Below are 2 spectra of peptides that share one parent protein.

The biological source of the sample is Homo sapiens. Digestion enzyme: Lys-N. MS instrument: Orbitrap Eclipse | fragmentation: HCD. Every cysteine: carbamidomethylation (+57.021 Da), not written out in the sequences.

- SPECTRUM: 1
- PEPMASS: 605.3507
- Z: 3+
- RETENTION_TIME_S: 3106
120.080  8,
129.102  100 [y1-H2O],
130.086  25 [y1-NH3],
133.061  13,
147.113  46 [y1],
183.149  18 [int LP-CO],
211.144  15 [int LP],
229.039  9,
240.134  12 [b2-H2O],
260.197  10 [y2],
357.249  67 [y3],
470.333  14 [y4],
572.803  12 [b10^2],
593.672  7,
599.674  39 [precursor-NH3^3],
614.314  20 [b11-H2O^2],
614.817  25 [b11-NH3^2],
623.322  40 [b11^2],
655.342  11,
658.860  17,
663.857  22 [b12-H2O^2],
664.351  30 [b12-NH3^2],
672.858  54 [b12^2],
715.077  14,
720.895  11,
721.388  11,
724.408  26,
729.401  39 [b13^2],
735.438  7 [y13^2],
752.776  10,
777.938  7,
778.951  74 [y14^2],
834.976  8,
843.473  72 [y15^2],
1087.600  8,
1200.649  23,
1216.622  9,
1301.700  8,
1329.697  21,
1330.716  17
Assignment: KESSIRSVQETVLPIK
Estimated probability: 99%

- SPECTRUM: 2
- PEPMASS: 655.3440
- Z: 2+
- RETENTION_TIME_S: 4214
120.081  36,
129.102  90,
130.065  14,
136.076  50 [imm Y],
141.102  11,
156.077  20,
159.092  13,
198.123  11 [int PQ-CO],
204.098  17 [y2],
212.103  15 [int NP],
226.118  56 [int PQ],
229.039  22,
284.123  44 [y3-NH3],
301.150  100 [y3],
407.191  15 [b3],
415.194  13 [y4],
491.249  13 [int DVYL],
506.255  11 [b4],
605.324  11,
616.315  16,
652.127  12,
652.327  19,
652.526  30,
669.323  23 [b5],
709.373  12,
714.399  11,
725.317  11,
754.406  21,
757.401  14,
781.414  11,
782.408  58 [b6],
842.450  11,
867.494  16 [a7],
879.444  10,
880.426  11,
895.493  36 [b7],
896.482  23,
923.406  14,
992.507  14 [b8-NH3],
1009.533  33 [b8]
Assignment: KYDVYLINPQG
Estimated probability: 99%

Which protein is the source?
Methyl-CpG-binding protein 2 (MECP2, P51608).

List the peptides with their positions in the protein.
KYDVYLINPQG (119-129), KESSIRSVQETVLPIK (289-304).

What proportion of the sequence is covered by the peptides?
The peptides cover 27 of the 486 residues, i.e. 6%.